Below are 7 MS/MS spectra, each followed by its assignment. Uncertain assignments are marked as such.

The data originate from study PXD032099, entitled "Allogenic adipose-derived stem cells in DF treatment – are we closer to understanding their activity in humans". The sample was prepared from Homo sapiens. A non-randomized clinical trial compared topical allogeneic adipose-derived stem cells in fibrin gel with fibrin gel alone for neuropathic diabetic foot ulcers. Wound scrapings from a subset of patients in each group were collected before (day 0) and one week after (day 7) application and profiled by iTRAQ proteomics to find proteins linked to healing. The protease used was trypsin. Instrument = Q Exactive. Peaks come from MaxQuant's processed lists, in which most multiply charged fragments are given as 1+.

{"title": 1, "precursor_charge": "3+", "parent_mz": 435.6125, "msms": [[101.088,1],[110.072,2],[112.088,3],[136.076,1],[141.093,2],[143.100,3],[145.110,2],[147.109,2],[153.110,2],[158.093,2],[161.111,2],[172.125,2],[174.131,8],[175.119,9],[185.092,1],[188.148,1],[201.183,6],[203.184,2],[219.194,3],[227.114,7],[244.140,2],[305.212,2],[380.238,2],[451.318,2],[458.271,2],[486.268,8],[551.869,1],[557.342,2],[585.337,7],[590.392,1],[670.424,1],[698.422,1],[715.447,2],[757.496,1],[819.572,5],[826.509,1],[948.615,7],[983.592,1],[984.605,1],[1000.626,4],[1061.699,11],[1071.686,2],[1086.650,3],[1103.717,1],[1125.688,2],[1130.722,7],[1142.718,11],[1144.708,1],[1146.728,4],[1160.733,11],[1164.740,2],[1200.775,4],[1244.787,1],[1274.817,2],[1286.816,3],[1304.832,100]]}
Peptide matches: {"SRIEVLK[iTRAQ8plex]R": "99%"}
Explained peaks: [(112.088, "Imm-R-NH3"), (158.093, "y(1)-NH3"), (175.119, "y(1)"), (227.114, "b(2)-NH3"), (244.140, "b(2)"), (305.212, "whole tag"), (458.271, "a(4)"), (486.268, "b(4)"), (557.342, "a(5)"), (585.337, "b(5)"), (590.392, "y(2)-NH3"), (670.424, "a(6)"), (698.422, "b(6)"), (819.572, "y(4)"), (948.615, "y(5)"), (1061.699, "y(6)"), (1130.722, "b(7)"), (1200.775, "y(7)-NH3"), (1304.832, "prec")]

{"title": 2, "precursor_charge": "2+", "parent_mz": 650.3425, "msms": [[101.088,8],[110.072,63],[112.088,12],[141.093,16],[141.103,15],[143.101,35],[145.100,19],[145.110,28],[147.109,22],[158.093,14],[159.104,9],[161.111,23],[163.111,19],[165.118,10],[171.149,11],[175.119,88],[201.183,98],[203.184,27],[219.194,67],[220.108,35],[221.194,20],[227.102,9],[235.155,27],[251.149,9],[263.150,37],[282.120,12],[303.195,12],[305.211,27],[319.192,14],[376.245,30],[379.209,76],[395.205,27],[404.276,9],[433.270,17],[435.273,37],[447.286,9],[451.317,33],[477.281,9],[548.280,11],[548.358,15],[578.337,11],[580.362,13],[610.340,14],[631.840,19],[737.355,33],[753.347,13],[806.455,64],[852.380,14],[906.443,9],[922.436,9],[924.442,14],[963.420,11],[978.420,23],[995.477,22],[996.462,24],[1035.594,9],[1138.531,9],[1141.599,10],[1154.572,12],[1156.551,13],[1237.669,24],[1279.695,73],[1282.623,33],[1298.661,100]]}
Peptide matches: {"[iTRAQ8plex]-AAEVYGTER": "25%"}
Explained peaks: [(112.088, "Imm-R-NH3"), (158.093, "y(1)-NH3"), (175.119, "y(1)"), (305.211, "whole tag"), (376.245, "b(1)"), (447.286, "b(2)"), (906.443, "y(8)-H2O"), (924.442, "y(8)")]

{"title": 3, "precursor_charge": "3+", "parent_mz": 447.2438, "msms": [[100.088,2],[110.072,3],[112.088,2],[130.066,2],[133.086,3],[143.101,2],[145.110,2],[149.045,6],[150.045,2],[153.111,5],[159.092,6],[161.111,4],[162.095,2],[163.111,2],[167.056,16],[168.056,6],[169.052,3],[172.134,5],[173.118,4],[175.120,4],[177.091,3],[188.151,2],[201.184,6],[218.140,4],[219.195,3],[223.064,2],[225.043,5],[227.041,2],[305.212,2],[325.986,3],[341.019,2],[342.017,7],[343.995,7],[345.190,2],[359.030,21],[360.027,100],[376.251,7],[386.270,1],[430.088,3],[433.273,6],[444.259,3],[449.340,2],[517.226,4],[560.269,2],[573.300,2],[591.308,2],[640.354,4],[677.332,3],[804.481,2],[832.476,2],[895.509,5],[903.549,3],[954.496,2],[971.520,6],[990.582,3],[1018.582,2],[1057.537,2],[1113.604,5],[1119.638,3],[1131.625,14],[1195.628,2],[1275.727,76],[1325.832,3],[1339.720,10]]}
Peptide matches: {"[iTRAQ8plex]-AGWGRVSM[Oxidation]R": "60%"}
Explained peaks: [(112.088, "Imm-R-NH3"), (159.092, "Imm-W"), (175.120, "y(1)"), (305.212, "whole tag"), (345.190, "y(3)-CH4SO"), (376.251, "b(1)"), (433.273, "b(2)"), (444.259, "y(4)-CH4SO"), (804.481, "a(5)"), (832.476, "b(5)"), (990.582, "a(7)"), (1018.582, "b(7)"), (1339.720, "prec")]

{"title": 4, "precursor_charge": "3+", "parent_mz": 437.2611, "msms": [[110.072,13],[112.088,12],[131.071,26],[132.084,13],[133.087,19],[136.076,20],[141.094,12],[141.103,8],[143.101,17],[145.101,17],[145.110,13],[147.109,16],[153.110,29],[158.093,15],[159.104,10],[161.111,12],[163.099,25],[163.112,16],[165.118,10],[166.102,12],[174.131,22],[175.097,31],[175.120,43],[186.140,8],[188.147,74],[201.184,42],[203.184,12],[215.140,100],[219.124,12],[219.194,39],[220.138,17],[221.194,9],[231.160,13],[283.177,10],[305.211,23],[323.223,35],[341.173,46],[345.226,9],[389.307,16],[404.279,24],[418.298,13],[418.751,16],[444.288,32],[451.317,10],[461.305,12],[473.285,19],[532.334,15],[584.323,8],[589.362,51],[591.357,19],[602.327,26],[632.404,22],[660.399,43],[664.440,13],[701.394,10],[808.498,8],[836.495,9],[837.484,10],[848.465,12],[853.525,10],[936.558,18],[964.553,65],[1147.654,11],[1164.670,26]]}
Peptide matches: {"[iTRAQ8plex]-RFVEQVAR via the M+1 peak": "99%"}
Explained peaks: [(112.088, "Imm-R-NH3"), (158.093, "y(1)-NH3"), (175.120, "y(1)"), (231.160, "b(1)^2"), (305.211, "whole tag"), (345.226, "y(3)"), (418.751, "b(4)^2"), (473.285, "y(4)"), (591.357, "b(2)-NH3"), (602.327, "y(5)"), (701.394, "y(6)"), (808.498, "a(4)"), (836.495, "b(4)"), (848.465, "y(7)"), (936.558, "a(5)"), (964.553, "b(5)")]

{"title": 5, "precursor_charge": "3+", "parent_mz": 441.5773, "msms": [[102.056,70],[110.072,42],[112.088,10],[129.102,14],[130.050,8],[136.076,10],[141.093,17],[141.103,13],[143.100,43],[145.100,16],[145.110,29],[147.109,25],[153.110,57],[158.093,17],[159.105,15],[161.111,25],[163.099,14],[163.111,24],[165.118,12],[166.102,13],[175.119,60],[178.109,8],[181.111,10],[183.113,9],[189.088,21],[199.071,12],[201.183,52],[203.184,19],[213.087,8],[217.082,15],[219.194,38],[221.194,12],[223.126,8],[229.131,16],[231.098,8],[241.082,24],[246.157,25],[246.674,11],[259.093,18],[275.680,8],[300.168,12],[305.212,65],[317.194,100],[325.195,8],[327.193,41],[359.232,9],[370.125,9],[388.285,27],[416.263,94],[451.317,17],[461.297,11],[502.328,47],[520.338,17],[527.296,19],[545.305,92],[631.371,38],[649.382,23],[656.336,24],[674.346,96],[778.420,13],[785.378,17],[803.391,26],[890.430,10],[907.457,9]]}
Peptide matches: {"K[iTRAQ8plex]SEEEVAAR": "90%", "[iTRAQ8plex]-KSEEEVAAR": "10%"}
Explained peaks under the best match: [(102.056, "Imm-E"), (112.088, "Imm-R-NH3"), (158.093, "y(1)-NH3"), (175.119, "y(1)"), (189.088, "internal SE-CO"), (199.071, "internal SE-H2O"), (217.082, "internal SE"), (229.131, "y(2)-NH3"), (231.098, "internal EE-CO"), (241.082, "internal EE-H2O"), (246.157, "y(2)"), (259.093, "internal EE"), (300.168, "y(3)-NH3"), (305.212, "whole tag"), (317.194, "y(3)"), (325.195, "b(3)^2"), (416.263, "y(4)"), (502.328, "b(2)-H2O"), (520.338, "b(2)"), (527.296, "y(5)-H2O"), (545.305, "y(5)"), (631.371, "b(3)-H2O"), (649.382, "b(3)"), (656.336, "y(6)-H2O"), (674.346, "y(6)"), (778.420, "b(4)"), (785.378, "y(7)-H2O"), (803.391, "y(7)"), (890.430, "y(8)")]

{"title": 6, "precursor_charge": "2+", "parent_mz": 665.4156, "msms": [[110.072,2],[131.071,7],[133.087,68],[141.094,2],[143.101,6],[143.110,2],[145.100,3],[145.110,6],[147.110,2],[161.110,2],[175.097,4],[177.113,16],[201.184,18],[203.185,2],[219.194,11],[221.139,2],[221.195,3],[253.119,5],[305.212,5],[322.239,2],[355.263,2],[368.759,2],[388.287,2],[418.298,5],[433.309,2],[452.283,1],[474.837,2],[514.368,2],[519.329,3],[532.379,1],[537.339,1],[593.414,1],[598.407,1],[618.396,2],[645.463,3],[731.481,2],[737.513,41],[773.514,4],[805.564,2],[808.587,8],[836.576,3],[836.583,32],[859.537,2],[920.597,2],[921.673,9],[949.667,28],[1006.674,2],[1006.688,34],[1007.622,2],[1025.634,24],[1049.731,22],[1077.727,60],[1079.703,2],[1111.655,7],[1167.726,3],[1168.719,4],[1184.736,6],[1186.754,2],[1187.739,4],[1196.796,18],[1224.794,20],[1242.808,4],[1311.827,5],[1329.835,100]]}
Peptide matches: {"[iTRAQ8plex]-K[iTRAQ8plex]VLGAFS": "98%"}
Peptide ends: one end was not made by the enzyme
Explained peaks: [(253.119, "y(2)"), (305.212, "whole tag"), (737.513, "b(1)"), (808.587, "a(2)"), (836.583, "b(2)"), (921.673, "a(3)"), (949.667, "b(3)"), (1006.688, "b(4)"), (1049.731, "a(5)"), (1077.727, "b(5)"), (1196.796, "a(6)"), (1224.794, "b(6)"), (1329.835, "prec")]

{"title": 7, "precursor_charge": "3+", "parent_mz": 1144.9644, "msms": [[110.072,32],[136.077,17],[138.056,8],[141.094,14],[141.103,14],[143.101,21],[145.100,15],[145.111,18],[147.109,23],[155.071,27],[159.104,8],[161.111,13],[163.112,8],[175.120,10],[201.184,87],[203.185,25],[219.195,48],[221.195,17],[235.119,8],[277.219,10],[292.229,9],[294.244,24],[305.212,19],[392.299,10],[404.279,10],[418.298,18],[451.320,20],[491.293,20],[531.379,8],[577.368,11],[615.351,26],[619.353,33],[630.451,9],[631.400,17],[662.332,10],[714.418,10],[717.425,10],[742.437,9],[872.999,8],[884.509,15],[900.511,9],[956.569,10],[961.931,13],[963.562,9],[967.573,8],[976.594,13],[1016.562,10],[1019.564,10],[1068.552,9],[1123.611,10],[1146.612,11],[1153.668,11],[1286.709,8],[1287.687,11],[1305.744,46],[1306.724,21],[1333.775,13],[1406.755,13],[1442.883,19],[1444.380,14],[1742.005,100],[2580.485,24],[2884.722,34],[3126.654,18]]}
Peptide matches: {"[iTRAQ8plex]-WQPAIATVDSYVISYTGEK[iTRAQ8plex]VPEITR via the M+1 peak": "90%"}
Explained peaks: [(136.077, "Imm-Y"), (175.120, "y(1)"), (305.212, "whole tag"), (491.293, "b(1)"), (615.351, "y(5)"), (619.353, "b(2)"), (714.418, "y(6)"), (717.425, "y(10)^2"), (1153.668, "b(8)-H2O"), (1286.709, "b(9)")]